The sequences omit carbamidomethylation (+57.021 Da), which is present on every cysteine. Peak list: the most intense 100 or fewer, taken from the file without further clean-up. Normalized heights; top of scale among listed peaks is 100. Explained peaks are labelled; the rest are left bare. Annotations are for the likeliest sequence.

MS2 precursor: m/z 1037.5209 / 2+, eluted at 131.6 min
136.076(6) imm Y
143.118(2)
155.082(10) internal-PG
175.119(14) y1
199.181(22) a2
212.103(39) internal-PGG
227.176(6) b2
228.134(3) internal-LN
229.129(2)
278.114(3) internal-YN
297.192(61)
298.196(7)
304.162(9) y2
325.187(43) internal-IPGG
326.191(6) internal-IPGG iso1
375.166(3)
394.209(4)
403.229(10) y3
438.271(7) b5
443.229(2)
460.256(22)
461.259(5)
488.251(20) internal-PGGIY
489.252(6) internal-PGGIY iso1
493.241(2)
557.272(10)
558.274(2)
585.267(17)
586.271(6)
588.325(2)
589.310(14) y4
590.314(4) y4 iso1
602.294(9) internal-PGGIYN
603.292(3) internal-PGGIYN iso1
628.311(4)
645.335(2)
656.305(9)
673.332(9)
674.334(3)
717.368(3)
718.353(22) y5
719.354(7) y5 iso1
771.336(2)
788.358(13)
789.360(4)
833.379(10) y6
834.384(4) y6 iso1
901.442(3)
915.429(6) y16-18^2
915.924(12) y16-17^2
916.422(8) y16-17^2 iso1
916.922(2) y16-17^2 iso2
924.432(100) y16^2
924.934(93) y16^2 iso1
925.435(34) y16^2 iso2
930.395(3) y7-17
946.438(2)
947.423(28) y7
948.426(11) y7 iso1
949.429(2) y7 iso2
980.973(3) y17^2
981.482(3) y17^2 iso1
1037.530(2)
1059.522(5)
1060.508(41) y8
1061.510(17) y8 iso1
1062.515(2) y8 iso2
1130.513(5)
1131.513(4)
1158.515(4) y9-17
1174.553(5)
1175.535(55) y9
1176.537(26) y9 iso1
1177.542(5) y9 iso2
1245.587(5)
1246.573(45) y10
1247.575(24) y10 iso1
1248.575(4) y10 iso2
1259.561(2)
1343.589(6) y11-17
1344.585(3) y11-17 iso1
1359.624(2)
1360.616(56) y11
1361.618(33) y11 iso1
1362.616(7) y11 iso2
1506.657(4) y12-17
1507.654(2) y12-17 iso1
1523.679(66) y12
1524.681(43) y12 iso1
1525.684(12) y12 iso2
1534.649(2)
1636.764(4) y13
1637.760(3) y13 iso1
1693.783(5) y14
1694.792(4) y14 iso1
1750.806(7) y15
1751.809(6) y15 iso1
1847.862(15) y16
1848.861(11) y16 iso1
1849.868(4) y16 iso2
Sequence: IIPGGIYNADLNDEWVQ[Deamidated]R
Assignment confidence: firm, 99%
Runners-up: none found
Modifications: deamidation on Q17 | Elemental formula: C93H140N24O30 | Theoretical neutral mass: 2073.0167 Da | Mass error: +5.1 ppm | Intensity explained: 82% | Protein match: Cystatin-SN (CST1, P01037) | Location: 29-46 | Organism: Homo sapiens | Neutral mass: 2073.027 Da | Order not fixed by the main ion series: none

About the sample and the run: Sample source (organism): Homo sapiens. Peptides were produced with trypsin as the protease. Spectra were acquired by HCD fragmentation.